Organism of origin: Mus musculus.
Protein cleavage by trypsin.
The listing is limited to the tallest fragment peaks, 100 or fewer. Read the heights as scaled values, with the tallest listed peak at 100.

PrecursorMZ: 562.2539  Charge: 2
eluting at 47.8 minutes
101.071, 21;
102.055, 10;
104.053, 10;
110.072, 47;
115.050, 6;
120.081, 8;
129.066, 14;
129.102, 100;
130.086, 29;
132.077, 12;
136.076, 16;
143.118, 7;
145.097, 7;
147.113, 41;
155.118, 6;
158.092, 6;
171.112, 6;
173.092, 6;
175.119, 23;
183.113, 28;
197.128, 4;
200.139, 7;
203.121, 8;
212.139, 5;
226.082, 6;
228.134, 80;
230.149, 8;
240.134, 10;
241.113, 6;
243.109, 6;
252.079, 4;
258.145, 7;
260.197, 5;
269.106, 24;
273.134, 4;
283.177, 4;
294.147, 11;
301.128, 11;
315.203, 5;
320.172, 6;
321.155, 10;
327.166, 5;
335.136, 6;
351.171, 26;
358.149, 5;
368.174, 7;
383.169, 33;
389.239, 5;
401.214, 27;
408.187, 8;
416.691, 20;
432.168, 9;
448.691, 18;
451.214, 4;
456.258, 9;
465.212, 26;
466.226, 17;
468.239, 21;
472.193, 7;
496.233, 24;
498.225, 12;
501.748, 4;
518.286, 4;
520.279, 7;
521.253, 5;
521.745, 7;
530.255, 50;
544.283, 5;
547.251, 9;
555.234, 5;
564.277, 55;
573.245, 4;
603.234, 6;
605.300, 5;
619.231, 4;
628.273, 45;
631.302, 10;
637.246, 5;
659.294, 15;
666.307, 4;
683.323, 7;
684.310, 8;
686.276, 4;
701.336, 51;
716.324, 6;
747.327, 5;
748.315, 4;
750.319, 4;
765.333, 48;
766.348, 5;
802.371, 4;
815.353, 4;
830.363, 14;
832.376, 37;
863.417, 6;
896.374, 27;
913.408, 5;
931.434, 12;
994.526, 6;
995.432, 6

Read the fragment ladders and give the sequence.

The uncharged mass of the precursor at m/z 562.2539 (2+) is 1122.493 Da.

The y ladder begins at 19.018 (water plus a proton) and is read from the C-terminus:
y1 147.113: +128.095 = K
y2 294.147: +147.034 = M(+15.99)
y3 408.187: +114.040 = N
y4 465.212: +57.025 = G
y5 628.273: +163.061 = Y
y6 765.333: +137.060 = H
y7 896.374: +131.041 = M
y8 995.432: +99.058 = V
From the end of the y ladder to the whole peptide (MH+): 128.07 = perhaps Q, or A + G (order unknown)

b ions in order from the N-terminus, measured from a proton (1.007):
b ion 129.066: +128.059 = perhaps Q, or A + G (order unknown)
b ion 228.134: +99.068 = V
b ion 496.233: +268.099 = perhaps H + M (order unknown)
b ion 659.294: +163.061 = Y
b ion 716.324: +57.030 = G
b ion 830.363: +114.039 = N
The gap from the last b ion to the whole peptide (MH+, less water) is 275.13, which corresponds to perhaps F + Q, or K + M(+15.99) (order unknown)

Result: <128.059>VMHYGNM[+15.9949]K, incomplete where a mass is shown.

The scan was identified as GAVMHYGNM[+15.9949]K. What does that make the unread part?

128.059 Da is GA, whose residues add up to 128.059.
Calculated mass 1122.495 Da; observed 1122.493 Da.

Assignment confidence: 0.99
Annotation: a2 (101.071), imm. M (104.053), imm. H (110.072), b2 (129.066), y1-H2O (129.102), y1-NH3 (130.086), imm. Y (136.076), y1 (147.113), a3 (200.139), b3 (228.134), y2-CH4SO (230.149), y2 (294.147), int(YGN) (335.136), y6-CH4SO^2+ (351.171), int(HYG) (358.149), int(VMH) (368.174), y6^2+ (383.169), y4-CH4SO (401.214), y3 (408.187), y7-CH4SO^2+ (416.691), int(MHY) (432.168), y7^2+ (448.691), y4 (465.212), y8-CH4SO^2+ (466.226), a5 (468.239), int(HYGN) (472.193), b5 (496.233), y8^2+ (498.225), prec-CH4SO^2+ (530.255), y5-CH4SO (564.277), y5 (628.273), a6 (631.302), b6 (659.294), y6-CH4SO (701.336), b7 (716.324), y6-NH3 (748.315), y6 (765.333), a8 (802.371), b8 (830.363), y7-CH4SO (832.376), y7 (896.374), y8 (995.432)